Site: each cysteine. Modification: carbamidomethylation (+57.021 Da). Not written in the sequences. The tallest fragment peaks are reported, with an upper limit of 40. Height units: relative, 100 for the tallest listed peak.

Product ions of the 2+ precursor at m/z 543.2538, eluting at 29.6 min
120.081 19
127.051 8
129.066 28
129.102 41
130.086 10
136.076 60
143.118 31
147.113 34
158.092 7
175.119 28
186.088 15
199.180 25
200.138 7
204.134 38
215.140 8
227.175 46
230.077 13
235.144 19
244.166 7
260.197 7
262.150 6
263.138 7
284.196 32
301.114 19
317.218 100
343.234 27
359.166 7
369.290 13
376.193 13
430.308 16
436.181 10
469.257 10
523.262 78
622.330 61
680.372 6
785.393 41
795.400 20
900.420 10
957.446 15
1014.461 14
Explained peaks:
523.262 → y4
622.330 → y5
136.076 → immonium Y
785.393 → y6
175.119 → y1
129.066 → b2
235.144 → YV-CO internal
301.114 → b4
120.081 → immonium F
957.446 → y8
186.088 → b3
1014.461 → y9
376.193 → y3
230.077 → GGD internal
900.420 → y7
263.138 → YV internal
158.092 → a3
359.166 → y3-NH3
262.150 → y2
Possible peptides:
#1 AGGDYVFNSR: very high, 99%
Modifications: none | Calculated mass: 1084.4938 Da | Intensity explained: 48% | Bond coverage: 9 of 9 | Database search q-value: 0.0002 | Precursor neutral mass: 1084.493 Da | Order not shown by the fragments: none

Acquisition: Sample conditions: organism: Metallosphaera javensis and Candidatus Micrarchaeota ARM-1; material: whole cells; treatment: co-culture with symbiont ARM-1. Protein digestion was performed with trypsin. Mass spectrometer Orbitrap Exploris 480, fragmentation HCD.